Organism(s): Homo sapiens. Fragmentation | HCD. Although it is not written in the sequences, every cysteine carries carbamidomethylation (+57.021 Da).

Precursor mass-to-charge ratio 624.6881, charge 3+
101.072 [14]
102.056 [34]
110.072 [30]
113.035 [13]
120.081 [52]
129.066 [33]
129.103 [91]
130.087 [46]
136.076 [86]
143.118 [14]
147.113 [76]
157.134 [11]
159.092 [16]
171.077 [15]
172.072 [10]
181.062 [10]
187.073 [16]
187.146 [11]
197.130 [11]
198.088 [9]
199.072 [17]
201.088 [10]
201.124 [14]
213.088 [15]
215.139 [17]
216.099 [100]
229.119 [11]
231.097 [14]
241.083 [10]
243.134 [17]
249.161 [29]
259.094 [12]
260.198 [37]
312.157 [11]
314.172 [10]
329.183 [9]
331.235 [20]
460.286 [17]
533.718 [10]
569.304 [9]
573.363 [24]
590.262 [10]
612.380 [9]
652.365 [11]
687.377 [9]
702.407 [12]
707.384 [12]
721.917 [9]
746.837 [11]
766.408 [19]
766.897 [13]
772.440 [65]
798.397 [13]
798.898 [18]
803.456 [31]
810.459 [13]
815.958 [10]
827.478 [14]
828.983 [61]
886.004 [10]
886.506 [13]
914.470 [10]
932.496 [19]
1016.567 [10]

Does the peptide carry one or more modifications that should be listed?
None to report.

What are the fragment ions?
101.072 (imm(Q)); 102.056 (imm(E)); 129.103 (y1-H2O); 130.087 (y1-NH3); 147.113 (y1); 187.146 (int. IT-CO); 197.130 (int. IT-H2O); 198.088 (b2-H2O); 199.072 (b2-NH3); 201.088 (int. EA); 213.088 (int. ET-H2O); 215.139 (int. IT); 216.099 (b2); 231.097 (int. ET); 243.134 (int. LE); 260.198 (y2); 312.157 (b3-NH3); 314.172 (int. IEA); 329.183 (b3); 331.235 (y3); 569.304 (b5-NH3); 573.363 (y5); 702.407 (y6); 721.917 (y12++); 772.440 (y13++); 803.456 (y7); 827.478 (b7); 828.983 (y14++); 886.004 (y15++); 886.506 (y15++ iso1); 932.496 (y8)

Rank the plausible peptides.
TNITRLQLETEIEALK - high, 99%

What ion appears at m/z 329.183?
It is b3 at m/z 329.183: the first 3 residues (TNI), charge 1+.

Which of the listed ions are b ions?
b2, b3 and b7.